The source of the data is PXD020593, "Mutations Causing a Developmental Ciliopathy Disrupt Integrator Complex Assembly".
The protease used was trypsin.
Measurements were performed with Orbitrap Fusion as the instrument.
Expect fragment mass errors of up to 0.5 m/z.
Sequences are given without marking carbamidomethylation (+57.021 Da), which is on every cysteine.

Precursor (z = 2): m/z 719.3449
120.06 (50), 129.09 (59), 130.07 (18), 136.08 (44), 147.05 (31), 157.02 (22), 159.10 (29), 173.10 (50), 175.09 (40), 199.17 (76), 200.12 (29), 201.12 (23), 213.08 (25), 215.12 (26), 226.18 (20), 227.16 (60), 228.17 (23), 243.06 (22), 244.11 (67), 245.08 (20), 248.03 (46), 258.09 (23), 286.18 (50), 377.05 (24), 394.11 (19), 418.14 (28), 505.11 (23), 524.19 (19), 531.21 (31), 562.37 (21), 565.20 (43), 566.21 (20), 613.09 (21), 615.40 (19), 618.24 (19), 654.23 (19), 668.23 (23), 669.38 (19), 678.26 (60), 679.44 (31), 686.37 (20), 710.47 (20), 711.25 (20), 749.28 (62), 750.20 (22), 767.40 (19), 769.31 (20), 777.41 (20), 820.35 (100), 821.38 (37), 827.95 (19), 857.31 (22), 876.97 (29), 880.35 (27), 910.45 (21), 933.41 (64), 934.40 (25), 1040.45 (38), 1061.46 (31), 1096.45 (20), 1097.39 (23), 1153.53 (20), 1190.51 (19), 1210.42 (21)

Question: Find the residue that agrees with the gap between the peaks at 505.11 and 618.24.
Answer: Observed 113.13, residue mass 113.08, matched to leucine or isoleucine (L/I).

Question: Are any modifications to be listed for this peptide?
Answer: No modifications to list.

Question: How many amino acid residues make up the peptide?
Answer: The peptide has 12 residues.

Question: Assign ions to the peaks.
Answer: y(1) +R = 175.09, y(3) +NE = 418.14, y(4) +F = 565.20, y(5) +L = 678.26, y(6) +A = 749.28, y(7) +A = 820.35, y(8) +L = 933.41, y(9) +Q = 1061.46, y(9)^2 = 531.21, y(10) +E = 1190.51, b(2) +SC = 248.03, b(3) +E = 377.05, b(4) +Q = 505.11, b(5) +L = 618.24, y(1)-H2O = 157.02, precursor-H2O^2 = 710.47, immonium F = 120.06, y(4) M+1 = 566.21, y(5) M+1 = 679.44, y(6) M+1 = 750.20, y(7) M+1 = 821.38, y(8) M+1 = 934.40

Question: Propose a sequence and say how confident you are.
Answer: SCEQLAALFNER (confidence 99%)